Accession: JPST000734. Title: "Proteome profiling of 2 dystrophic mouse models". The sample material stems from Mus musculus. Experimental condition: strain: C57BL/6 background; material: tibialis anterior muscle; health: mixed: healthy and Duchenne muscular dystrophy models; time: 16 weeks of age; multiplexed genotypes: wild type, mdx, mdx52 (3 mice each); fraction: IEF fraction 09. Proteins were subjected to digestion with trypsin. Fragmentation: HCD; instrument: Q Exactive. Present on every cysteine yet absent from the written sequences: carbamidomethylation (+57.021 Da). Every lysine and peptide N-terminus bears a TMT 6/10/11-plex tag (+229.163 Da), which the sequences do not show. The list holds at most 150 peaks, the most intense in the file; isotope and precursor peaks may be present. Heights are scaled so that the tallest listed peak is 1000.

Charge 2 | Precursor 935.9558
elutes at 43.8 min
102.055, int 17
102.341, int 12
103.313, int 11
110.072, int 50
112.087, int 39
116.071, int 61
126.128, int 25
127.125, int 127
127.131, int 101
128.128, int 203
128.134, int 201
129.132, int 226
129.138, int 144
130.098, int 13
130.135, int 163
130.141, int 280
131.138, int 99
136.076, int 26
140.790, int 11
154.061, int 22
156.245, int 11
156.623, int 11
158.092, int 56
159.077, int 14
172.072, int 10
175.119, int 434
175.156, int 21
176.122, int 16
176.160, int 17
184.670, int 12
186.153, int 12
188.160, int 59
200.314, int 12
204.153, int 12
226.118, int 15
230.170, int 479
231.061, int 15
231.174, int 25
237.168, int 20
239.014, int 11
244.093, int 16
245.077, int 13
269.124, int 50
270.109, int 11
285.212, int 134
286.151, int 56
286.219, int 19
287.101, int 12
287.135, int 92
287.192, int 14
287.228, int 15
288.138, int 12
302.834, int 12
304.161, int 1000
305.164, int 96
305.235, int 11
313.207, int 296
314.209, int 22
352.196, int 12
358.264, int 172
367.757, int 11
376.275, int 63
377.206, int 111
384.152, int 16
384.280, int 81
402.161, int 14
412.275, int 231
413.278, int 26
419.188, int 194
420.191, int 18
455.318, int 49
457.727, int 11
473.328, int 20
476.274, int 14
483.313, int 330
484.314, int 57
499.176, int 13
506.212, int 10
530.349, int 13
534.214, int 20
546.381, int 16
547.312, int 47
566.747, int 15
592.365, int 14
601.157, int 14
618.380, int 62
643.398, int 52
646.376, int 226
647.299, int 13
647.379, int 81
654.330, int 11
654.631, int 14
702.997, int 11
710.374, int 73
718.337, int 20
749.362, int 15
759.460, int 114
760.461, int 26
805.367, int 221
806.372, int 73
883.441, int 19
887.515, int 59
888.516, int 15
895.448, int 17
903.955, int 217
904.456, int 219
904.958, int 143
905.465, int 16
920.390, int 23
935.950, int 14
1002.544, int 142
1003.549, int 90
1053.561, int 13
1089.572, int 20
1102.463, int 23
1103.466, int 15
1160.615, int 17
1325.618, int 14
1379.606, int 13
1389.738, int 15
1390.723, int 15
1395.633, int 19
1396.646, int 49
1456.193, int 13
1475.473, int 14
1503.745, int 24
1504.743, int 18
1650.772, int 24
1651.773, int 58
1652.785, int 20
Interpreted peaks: 175.119 -> y1; 304.161 -> y2; 419.188 -> y3; 534.214 -> y4; 647.299 -> y5; 718.337 -> y6; 805.367 -> y7; 920.390 -> y8; 1395.633 -> y12; 377.206 -> b1; 476.274 -> b2; 547.312 -> b3; 710.374 -> b4; 158.092 -> y1-NH3; 286.151 -> y2-H2O; 287.135 -> y2-NH3; 402.161 -> y3-NH3; 412.275 -> b2-CH4SO; 483.313 -> b3-CH4SO; 646.376 -> b4-CH4SO; 759.460 -> b5-CH4SO; 887.515 -> b6-CH4SO; 1002.544 -> b7-CH4SO; 1089.572 -> b8-CH4SO; 1160.615 -> b9-CH4SO; 1503.745 -> b12-CH4SO; 903.955 -> p-CH4SO++; 935.950 -> p++; 102.055 -> E immonium; 112.087 -> R-NH3 immonium; 136.076 -> Y immonium; 230.170 -> intact tag; 126.128 -> reporter ion; 127.125 -> reporter ion; 127.131 -> reporter ion; 128.128 -> reporter ion; 128.134 -> reporter ion; 129.132 -> reporter ion; 129.138 -> reporter ion; 130.135 -> reporter ion; 130.141 -> reporter ion; 131.138 -> reporter ion; 176.122 -> y1 isotope; 231.174 -> intact tag isotope; 288.138 -> y2-NH3 isotope; 305.164 -> y2 isotope; 413.278 -> b2-CH4SO isotope; 420.191 -> y3 isotope; 484.314 -> b3-CH4SO isotope; 647.379 -> b4-CH4SO isotope; 760.461 -> b5-CH4SO isotope; 806.372 -> y7 isotope; 888.516 -> b6-CH4SO isotope; 904.456 -> p-CH4SO++ isotope; 904.958 -> p-CH4SO++ 2nd isotope; 905.465 -> p-CH4SO++ 3rd isotope; 1003.549 -> b7-CH4SO isotope; 1504.743 -> b12-CH4SO isotope
Peptide candidates:
#1 M(+15.99)VAYLQDSALDDER | 0.99
Modifications: oxidation on M1
Calculated mass: 1869.8981 Da
Intensity explained: 77%
Cleavages seen: 12 of 13
Protein: GRB10-interacting GYF protein 2 (Gigyf2, Q6Y7W8)
Residues: 499-512
Residues whose order the peaks leave open: L5-Q6